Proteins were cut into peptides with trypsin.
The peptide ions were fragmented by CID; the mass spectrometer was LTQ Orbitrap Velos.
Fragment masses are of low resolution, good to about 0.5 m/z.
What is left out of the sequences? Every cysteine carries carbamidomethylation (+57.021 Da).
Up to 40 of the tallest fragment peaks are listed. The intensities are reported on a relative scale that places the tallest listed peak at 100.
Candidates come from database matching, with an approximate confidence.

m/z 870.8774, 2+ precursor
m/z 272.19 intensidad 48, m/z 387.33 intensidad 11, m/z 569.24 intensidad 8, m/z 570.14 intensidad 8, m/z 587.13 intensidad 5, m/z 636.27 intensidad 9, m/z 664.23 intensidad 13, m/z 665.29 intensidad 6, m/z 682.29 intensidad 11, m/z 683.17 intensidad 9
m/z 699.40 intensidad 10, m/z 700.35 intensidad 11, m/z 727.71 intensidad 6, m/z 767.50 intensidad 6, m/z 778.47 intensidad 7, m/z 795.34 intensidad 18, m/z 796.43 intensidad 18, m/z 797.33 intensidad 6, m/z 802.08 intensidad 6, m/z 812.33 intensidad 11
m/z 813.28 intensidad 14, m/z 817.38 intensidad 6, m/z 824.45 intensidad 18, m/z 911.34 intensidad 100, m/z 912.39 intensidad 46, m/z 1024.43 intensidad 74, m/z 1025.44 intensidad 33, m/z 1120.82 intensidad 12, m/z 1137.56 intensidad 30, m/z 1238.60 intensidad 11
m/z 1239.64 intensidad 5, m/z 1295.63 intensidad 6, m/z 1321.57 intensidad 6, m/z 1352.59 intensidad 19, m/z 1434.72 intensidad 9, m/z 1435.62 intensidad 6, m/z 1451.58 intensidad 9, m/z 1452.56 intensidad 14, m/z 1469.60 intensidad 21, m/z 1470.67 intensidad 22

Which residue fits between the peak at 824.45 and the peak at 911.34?
The distance between the peaks is 86.89, which fits the residue mass of serine (S), 87.03.

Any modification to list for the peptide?
No modifications to list.

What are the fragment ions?
y2	272.19
y3	387.33
y9²⁺	569.24
b6-NH3	587.13
y5	664.23
y5 13C	665.29
b7-H2O	699.40
b7-NH3	700.35
b8-H2O	812.33
b8-NH3	813.28
y6	824.45
y7	911.34
y7 13C	912.39
y8	1024.43
y8 13C	1025.44
y9	1137.56
y10	1238.60
y10 13C	1239.64
y11	1295.63
y12	1352.59
b13-H2O	1451.58
b13-NH3	1452.56
b13	1469.60
b13 13C	1470.67

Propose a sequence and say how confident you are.
* CNNGGTIISCNYDPR 99%